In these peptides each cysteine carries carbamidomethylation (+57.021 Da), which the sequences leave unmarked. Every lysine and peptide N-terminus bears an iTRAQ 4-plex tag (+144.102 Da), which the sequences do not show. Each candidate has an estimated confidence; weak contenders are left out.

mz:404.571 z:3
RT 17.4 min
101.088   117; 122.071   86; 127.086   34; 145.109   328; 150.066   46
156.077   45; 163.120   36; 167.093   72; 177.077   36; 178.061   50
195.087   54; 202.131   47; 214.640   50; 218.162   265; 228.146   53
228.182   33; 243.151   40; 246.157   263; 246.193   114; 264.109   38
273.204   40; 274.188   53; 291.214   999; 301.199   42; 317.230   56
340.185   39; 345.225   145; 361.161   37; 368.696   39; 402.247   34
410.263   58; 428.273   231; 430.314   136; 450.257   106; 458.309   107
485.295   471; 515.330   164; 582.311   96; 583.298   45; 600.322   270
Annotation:
y1 291.214
y2 428.273
y2^2 214.640
y3 485.295
y3^2 243.151
y4 600.322
b1 246.157
b2 345.225
b3 458.309
b4 515.330
y1-H2O 273.204
y1-NH3 274.188
y2-H2O 410.263
y4-H2O 582.311
y4-NH3 583.298
y5-H2O^2 340.185
y6-H2O^2 368.696
a1 218.162
a2 317.230
a3 430.314
int(GH-CO) 167.093
int(GH) 195.087
cleaved tag 145.109
Interpretation: TVIGPDGHK (99%)
Intensity explained: 81%
Cleavages seen: 8 of 8
Protein match: Fibrinogen alpha chain (FGA, P02671)
Protein positions: 468-476
Taxon: Homo sapiens

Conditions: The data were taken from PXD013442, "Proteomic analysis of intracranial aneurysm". The sample derives from Homo sapiens. Experimental condition: material: brain vessel tissue; groups in itraq mix: control and three intracranial aneurysm subgroups (pooled). Peptides were produced with trypsin as the protease. The spectra come from LTQ Orbitrap, and fragmentation was by HCD.